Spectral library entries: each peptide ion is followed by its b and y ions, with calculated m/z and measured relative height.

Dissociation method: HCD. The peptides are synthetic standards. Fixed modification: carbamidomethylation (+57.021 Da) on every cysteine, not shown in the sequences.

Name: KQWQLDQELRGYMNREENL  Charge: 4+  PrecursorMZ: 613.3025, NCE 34
132.102[1000] y_1
222.124[144] b_3 2+
246.145[83] y_2
257.161[248] b_2
286.153[114] b_4 2+
342.695[38] b_5 2+
443.240[214] b_3
571.299[330] b_4
641.304[46] y_10 2+
663.352[65] b_10 2+
684.383[94] b_5
691.862[89] b_11 2+
697.846[207] y_11 2+
735.688[235] b_17 3+
762.367[302] y_12 2+
773.394[82] b_12 2+
773.703[404] b_18 3+
774.374[658] y_6
774.703[245] y_18 3+
799.410[137] b_6
826.396[304] y_13 2+
883.910[244] y_14 2+
940.452[55] y_15 2+

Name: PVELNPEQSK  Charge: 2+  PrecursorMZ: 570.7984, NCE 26
147.113[33] y_1
197.128[513] b_2
234.145[80] y_2
326.171[383] b_3
362.203[59] y_3
439.255[179] b_4
472.738[7] y_8 2+
491.246[23] y_4
522.272[23] y_9 2+
553.298[211] b_5
588.299[629] y_5
650.351[9] b_6
702.342[391] y_6
779.393[33] b_7
815.426[352] y_7
907.452[31] b_8
944.468[1000] y_8
994.484[17] b_9
1043.537[224] y_9

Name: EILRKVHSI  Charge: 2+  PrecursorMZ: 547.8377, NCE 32
110.071[147] Imm-H
132.102[84] y_1
219.134[216] y_2
243.134[89] b_2
356.193[149] y_3
426.774[78] y_7 2+
438.774[1000] b_7 2+
482.290[384] b_8 2+
640.414[129] b_5
739.482[165] b_6
876.541[188] b_7

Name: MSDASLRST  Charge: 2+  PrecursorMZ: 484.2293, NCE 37
104.052[888] Imm-M
120.066[27] y_1
207.098[19] y_2
219.080[148] b_2
334.107[127] b_3
363.199[94] y_3
405.144[8] b_4
476.283[163] y_4
563.315[514] y_5
634.352[911] y_6
749.379[716] y_7
761.361[7] b_7
836.411[1000] y_8

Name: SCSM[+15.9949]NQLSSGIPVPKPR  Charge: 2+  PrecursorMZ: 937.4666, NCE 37
175.119[127] y_1
248.070[129] b_2
272.172[302] y_2
335.102[89] b_3
400.267[41] y_3
482.137[44] b_4
497.319[686] y_4
596.180[60] b_5
596.388[50] y_5
693.441[1000] y_6
724.239[46] b_6
806.525[70] y_7
837.323[17] b_7
863.546[207] y_8
950.578[255] y_9
1037.610[643] y_10
1068.408[13] b_10
1150.694[365] y_11
1278.753[84] y_12
1392.796[112] y_13

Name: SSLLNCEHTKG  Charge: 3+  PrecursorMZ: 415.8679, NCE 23
175.071[313] b_2
204.134[52] y_2
288.155[41] b_3
305.182[88] y_3
366.161[52] y_6 2+
423.182[443] y_7 2+
442.241[57] y_4
471.211[104] b_8 2+
479.724[1000] y_8 2+
536.266[664] y_9 2+
571.283[72] y_5
579.782[189] y_10 2+
585.782[25] b_10 2+
731.314[146] y_6
845.357[401] y_7
958.441[90] y_8

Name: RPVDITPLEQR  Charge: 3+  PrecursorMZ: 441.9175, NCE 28
175.119[36] y_1
234.632[11] b_4 2+
254.161[9] b_2
291.174[9] b_5 2+
303.178[126] y_2
321.682[543] y_5 2+
341.698[147] b_6 2+
353.230[21] b_3
372.206[29] y_6 2+
390.224[5] b_7 2+
432.220[200] y_3
468.257[532] b_4
545.304[211] y_4
581.341[594] b_5
642.357[1000] y_5
682.388[243] b_6
743.405[30] y_6

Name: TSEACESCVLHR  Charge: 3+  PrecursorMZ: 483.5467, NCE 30
175.119[427] y_1
189.087[685] b_2
213.135[37] y_3 2+
312.178[612] y_2
318.130[79] b_3
386.200[184] y_6 2+
425.262[695] y_3
450.721[117] y_7 2+
524.330[363] y_4
530.737[760] y_8 2+
566.255[1000] y_9 2+
630.777[524] y_10 2+
674.293[484] y_11 2+
684.361[342] y_5
771.393[606] y_6
900.436[394] y_7
1060.466[170] y_8
1131.503[83] y_9

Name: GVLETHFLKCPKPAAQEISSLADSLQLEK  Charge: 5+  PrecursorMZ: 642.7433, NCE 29
147.113[234] y_1
157.097[215] b_2
270.181[71] b_3
276.155[191] y_2
315.695[42] y_5 2+
359.211[53] y_6 2+
389.239[314] y_3
399.224[31] b_4
416.724[64] y_7 2+
449.245[11] b_8 2+
452.243[73] y_8 2+
500.271[210] b_5
503.275[12] b_13 3+
508.785[43] y_9 2+
513.293[43] b_9 2+
517.298[478] y_4
550.633[14] b_15 3+
593.308[209] b_10 2+
593.319[209] b_16 3+
630.382[326] y_5
636.333[918] b_17 3+
637.330[357] b_6
674.028[290] b_18 3+
703.038[214] b_19 3+
705.882[22] b_12 2+
717.414[541] y_6
732.049[35] b_20 3+
769.744[21] b_21 3+
784.399[47] b_7
789.927[21] b_14 2+
793.423[30] b_22 3+
816.428[30] y_15 2+
825.445[86] b_15 2+
831.765[25] b_23 3+
832.441[1000] y_7
889.475[257] b_16 2+
897.483[57] b_8
898.470[45] b_25 3+
903.478[616] y_8
953.996[878] b_17 2+
1010.538[165] b_18 2+
1016.562[39] y_9
1025.578[31] b_9
1054.054[35] b_19 2+
1097.570[117] b_20 2+
1103.594[27] y_10
1190.626[65] y_11

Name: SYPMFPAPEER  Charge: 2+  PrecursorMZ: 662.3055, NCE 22
175.119[3] y_1
251.103[29] b_2
304.162[8] y_2
348.155[21] b_3
349.677[4] y_6 2+
423.211[32] y_7 2+
479.196[21] b_4
488.731[1] y_8 2+
530.257[16] y_4
537.258[1000] y_9 2+
601.294[8] y_5
618.790[9] y_10 2+
626.264[55] b_5
698.347[275] y_6
723.317[2] b_6
794.354[3] b_7
845.415[80] y_7
976.456[24] y_8
1020.450[1] b_9
1073.508[71] y_9

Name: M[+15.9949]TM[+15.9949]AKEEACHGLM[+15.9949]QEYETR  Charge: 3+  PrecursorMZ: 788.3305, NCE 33
175.119[336] y_1
249.090[468] b_2
276.167[1000] y_2
396.126[329] b_3
568.273[389] y_4
639.749[407] b_11 2+
640.290[566] y_10 2+
697.315[257] y_5
720.306[276] y_11 2+
820.346[325] y_13 2+
825.374[705] y_6
884.867[419] y_14 2+
948.914[435] y_15 2+
972.409[473] y_7
984.433[593] y_16 2+
1084.411[270] b_9
1142.515[892] y_9